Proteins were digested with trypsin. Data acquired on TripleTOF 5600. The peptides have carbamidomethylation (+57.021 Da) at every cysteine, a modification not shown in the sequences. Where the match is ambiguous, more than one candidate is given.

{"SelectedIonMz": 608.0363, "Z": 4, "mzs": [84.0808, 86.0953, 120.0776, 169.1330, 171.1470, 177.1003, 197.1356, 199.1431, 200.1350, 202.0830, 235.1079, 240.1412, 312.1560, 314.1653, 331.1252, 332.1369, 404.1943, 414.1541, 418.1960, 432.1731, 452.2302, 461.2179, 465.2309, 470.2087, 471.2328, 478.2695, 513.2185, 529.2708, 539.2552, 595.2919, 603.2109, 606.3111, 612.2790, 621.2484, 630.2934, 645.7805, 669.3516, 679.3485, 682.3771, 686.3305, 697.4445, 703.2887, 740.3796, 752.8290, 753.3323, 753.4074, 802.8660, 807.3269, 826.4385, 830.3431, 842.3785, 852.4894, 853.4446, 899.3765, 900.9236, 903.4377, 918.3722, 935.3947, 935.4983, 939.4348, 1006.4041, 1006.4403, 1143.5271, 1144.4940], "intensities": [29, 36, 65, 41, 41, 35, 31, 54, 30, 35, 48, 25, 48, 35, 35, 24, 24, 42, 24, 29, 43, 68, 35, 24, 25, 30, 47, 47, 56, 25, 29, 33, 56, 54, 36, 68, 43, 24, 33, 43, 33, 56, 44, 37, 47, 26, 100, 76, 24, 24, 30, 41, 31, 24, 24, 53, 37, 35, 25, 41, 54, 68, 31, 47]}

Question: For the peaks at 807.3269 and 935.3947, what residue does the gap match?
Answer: The gap amounts to 128.0678; the matching residue is glutamine (Q) at residue mass 128.0586.

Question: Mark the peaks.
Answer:
mz,ion
84.0808,imm(K-17)
171.1470,a2
199.1431,b2
331.1252,int NSE
404.1943,y3
432.1731,int NSET
461.2179,y4
529.2708,b5
621.2484,y5
645.7805,y10^2
703.2887,y11^2
752.8290,y12^2
753.3323,y12^2+i
807.3269,y6
826.4385,b8
918.3722,y7-17
935.3947,y7
1006.4403,y8

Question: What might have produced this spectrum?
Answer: {"VVNSETPVVVDFHAQWCGPCK": "99%"}

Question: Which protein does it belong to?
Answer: Thioredoxin, mitochondrial (TXN2, Q99757), residues 74 to 94.

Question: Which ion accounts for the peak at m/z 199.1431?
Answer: The signal at m/z 199.1431 is annotated b2: the first 2 residues (VV), charge 1+.

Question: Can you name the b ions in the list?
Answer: b2, b5 and b8.